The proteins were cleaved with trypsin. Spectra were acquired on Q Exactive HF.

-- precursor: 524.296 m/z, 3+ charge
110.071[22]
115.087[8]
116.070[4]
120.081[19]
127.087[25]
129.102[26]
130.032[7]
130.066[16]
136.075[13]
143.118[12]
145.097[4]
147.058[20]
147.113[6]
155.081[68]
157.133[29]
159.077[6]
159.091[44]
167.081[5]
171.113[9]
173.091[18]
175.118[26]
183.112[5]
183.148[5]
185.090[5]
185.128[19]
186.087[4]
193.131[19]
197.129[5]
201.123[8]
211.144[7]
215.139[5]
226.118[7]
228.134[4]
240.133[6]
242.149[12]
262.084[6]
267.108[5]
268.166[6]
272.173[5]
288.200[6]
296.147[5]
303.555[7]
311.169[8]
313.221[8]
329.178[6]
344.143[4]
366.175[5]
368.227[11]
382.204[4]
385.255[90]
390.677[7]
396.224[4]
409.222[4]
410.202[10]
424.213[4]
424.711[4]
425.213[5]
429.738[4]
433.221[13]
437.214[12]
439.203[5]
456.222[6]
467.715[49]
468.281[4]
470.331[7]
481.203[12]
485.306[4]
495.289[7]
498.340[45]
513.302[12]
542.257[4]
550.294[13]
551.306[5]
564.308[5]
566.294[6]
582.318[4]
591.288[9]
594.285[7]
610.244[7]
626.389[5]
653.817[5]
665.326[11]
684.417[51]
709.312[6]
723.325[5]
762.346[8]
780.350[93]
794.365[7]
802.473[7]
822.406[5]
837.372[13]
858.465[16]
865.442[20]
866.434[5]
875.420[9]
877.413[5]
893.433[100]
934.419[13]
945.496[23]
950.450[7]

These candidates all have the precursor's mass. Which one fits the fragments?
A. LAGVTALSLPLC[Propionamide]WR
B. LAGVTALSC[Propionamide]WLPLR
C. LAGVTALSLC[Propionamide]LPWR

(B)
Matching the b and y ions to the spectrum gives 8 for A, 13 for B and 8 for C.

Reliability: 0.99
Peaks accounted for:
m/z 157.133: a2
m/z 159.091: imm(W)
m/z 175.118: y1
m/z 185.128: b2
m/z 193.131: y3++
m/z 228.134: int. AGV
m/z 242.149: b3
m/z 288.200: y2
m/z 368.227: y3-NH3
m/z 385.255: y3
m/z 429.738: y6++
m/z 485.306: a6
m/z 495.289: b6-H2O
m/z 498.340: y4
m/z 513.302: b6
m/z 626.389: b7
m/z 684.417: y5
m/z 858.465: y6
m/z 945.496: y7